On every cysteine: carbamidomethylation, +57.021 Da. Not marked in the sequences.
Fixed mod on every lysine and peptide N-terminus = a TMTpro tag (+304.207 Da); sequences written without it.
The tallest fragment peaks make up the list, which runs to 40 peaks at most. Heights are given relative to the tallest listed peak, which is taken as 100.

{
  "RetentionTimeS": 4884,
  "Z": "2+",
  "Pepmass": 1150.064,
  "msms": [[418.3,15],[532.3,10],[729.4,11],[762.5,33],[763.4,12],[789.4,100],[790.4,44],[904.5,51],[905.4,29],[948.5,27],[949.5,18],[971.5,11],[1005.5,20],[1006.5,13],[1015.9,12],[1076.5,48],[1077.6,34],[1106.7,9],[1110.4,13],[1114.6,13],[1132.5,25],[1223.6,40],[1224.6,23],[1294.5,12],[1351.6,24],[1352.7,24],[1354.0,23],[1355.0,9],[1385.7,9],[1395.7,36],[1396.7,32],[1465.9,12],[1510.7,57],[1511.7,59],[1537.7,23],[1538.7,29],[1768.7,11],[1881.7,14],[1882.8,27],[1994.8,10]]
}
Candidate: INTEWGAFGDDGSLEDIR - very high, 99%
Modified residues: only the fixed ones; Molecular formula: C94[13C]7H152N24[15N]2O35; Calculated mass: 2298.1089 Da; Intensity explained: 79%; Bonds covered: 8 of 17; Protein: Hexokinase-1 (HK1, P19367); Taxon: Homo sapiens; Cleavage: one end was not made by the enzyme
Fragment matches:
ion	m/z
y7	789.4
y8	904.5
y10	1076.5
y11	1223.6
y12	1294.5
y13	1351.6
y14	1537.7
y17	1881.7
b1	418.3
b4	762.5
b5	948.5
b6	1005.5
b10	1395.7
b11	1510.7
b16-NH3	1994.8
y4 or b2	532.3
b4 iso1	763.4
y7 iso1	790.4
y8 iso1	905.4
b5 iso1	949.5
b6 iso1	1006.5
y10 iso1	1077.6
y11 iso1	1224.6
y13 iso1	1352.7
b10 iso1	1396.7
b11 iso1	1511.7

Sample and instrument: Derived from Homo sapiens. The study tested whether extending the post-mortem interval from 12 to 18 hours changes transcript and protein abundance in human donor retinas. Paired eyes from 7 donors were used: the right eye retina was preserved at 12 hours and the left eye at 18 hours. Proteins were measured by TMTpro 16-plex quantitative proteomics, with all samples in one multiplex split into high-pH fractions. The sample: material: retina (macular punch inferior to fovea); mixed in multiplex: post-mortem interval 12 h and 18 h, 7 donors; fraction: high pH fraction 21% acetonitrile. Peptides were produced with trypsin as the protease. The instrument was Orbitrap Eclipse, and the fragmentation method was CID. The fragment scans are low resolution (about ±0.5 m/z).